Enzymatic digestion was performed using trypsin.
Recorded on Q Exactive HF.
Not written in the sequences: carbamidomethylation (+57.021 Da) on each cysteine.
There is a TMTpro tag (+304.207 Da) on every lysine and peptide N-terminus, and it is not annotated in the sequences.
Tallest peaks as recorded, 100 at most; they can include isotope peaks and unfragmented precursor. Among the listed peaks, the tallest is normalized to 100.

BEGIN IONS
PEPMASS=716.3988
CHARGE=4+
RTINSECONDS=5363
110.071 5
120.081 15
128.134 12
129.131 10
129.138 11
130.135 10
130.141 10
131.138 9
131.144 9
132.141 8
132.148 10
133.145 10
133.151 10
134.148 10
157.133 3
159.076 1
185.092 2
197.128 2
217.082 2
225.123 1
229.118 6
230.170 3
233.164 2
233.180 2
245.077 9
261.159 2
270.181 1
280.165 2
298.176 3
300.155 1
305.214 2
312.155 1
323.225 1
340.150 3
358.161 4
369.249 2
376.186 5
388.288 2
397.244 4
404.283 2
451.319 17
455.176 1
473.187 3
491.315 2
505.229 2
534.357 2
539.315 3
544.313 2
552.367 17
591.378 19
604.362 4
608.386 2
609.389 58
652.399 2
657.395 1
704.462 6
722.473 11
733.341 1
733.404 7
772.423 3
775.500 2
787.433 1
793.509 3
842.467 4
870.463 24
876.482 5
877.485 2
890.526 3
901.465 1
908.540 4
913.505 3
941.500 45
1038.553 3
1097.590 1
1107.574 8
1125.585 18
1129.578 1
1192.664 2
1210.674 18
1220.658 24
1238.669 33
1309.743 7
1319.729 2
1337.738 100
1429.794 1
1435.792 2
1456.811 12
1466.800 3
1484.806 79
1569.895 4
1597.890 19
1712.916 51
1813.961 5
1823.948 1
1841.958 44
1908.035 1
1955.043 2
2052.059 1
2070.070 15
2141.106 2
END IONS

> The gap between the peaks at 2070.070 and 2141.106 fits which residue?
Delta = 71.036; match: alanine (A) (residue mass 71.037).

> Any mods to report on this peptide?
Modifications to report: none.

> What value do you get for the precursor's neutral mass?
2861.566 Da, found by subtracting 1.00728 from the m/z and multiplying the difference by 4.

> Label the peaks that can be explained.
mz,ion
110.07,imm(H)
120.08,imm(F)
128.13,reporter ion
129.13,reporter ion
129.14,reporter ion
130.14,reporter ion
130.14,reporter ion
131.14,reporter ion
131.14,reporter ion
132.14,reporter ion
132.15,reporter ion
133.15,reporter ion
133.15,reporter ion
134.15,reporter ion
159.08,int GT
185.09,int PS
217.08,int DE-CO
229.12,int ID
233.16,int FI-CO
245.08,int DE
261.16,int FI
280.17,int PSI-H2O
298.18,int PSI
300.16,int IDA
305.21,cleaved tag
340.15,int IDE-H2O
358.16,int IDE
376.19,int FID
397.24,int PSIV
404.28,b1
451.32,y1
473.19,int DEID
505.23,int FIDE
534.36,y2-H2O
544.31,int PSIVF
552.37,y2
591.38,y3-H2O
604.36,b3
609.39,y3
657.40,int PSIVFI
704.46,y4-H2O
722.47,y4
733.40,b4
775.50,y5-H2O
793.51,y5
842.47,a5
870.46,b5
890.53,y6-H2O
908.54,y6
913.51,a6
941.50,b6
1038.55,b7
1097.59,a8
1107.57,b8-H2O
1125.59,b8
1210.67,a9
1220.66,b9-H2O
1238.67,b9
1309.74,a10
1319.73,b10-H2O
1337.74,b10
1456.81,a11
1466.80,b11-H2O
1484.81,b11
1569.90,a12
1597.89,b12
1712.92,b13
1813.96,a14
1823.95,b14-H2O
1841.96,b14
1955.04,b15
2052.06,b16-H2O
2070.07,b16
2141.11,b17

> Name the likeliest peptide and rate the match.
VAEEHAPSIVFIDEIDAIGTK
Assignment confidence: 0.99
Could also be: none found

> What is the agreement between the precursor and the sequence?
Expected m/z 716.3991; deviation -0.4 ppm.

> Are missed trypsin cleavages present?
No missed cleavages.

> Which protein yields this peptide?
26S proteasome regulatory subunit 4 (Psmc1, P62193), residues 273 to 293.